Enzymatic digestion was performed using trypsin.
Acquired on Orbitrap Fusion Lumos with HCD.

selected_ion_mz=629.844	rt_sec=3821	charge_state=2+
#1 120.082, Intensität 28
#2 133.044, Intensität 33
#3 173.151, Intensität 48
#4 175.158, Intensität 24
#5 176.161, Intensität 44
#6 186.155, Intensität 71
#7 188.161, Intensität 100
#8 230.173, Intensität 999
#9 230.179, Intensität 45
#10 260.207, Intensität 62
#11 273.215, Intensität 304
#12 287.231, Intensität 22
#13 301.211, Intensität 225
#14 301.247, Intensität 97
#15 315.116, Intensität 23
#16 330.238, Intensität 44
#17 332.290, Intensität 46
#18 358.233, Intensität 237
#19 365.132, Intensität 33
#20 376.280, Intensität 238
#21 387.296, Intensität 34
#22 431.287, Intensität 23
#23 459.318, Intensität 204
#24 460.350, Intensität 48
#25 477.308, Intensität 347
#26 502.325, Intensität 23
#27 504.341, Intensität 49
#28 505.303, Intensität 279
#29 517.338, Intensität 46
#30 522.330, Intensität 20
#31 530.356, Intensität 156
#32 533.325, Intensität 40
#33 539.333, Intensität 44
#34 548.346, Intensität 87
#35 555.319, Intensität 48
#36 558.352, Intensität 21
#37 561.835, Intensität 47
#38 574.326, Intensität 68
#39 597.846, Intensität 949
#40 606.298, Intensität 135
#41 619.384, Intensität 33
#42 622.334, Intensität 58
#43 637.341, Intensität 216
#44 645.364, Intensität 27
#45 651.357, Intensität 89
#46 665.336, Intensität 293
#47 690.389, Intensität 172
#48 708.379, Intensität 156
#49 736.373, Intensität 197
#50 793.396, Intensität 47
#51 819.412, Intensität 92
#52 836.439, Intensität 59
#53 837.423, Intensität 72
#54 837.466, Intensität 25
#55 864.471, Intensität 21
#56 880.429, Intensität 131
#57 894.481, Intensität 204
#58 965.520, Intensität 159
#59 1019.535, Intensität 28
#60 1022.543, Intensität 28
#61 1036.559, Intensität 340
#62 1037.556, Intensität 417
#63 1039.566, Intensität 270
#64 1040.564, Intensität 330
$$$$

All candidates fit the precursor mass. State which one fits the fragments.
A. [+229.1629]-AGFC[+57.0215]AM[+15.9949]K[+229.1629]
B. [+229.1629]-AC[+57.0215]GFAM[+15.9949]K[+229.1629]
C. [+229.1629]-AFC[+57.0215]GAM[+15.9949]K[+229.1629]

A, i.e. [+229.1629]-AGFC[+57.0215]AM[+15.9949]K[+229.1629].

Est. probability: 0.99
Peak assignments: [(120.082, "immonium F"), (133.044, "immonium C(cam)"), (230.173, "tag ion"), (273.215, "a1"), (301.211, "b1"), (330.238, "a2"), (358.233, "b2"), (365.132, "internal-GFC[+57.0215]"), (376.280, "y1"), (459.318, "y2-CH4SO"), (477.308, "a3"), (505.303, "b3"), (530.356, "y3-CH4SO"), (597.846, "prec-CH4SO++"), (637.341, "a4"), (665.336, "b4"), (690.389, "y4-CH4SO"), (708.379, "a5"), (736.373, "b5"), (819.412, "b6-CH4SO"), (894.481, "y6-CH4SO")]